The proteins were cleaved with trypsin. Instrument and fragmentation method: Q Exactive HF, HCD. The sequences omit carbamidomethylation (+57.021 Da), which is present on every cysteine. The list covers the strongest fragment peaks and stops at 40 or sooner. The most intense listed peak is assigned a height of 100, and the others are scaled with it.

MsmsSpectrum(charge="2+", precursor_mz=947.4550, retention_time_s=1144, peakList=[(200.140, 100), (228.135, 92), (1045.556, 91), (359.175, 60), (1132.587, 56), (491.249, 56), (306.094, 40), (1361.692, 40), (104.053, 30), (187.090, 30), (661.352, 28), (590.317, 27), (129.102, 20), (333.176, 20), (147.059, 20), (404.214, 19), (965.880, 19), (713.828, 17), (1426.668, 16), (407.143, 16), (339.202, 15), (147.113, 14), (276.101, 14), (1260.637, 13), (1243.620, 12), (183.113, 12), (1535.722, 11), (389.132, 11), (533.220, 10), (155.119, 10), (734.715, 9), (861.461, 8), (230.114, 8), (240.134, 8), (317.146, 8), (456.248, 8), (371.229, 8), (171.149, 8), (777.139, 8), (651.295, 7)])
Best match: no reliable match
Precursor neutral mass: 1892.895 Da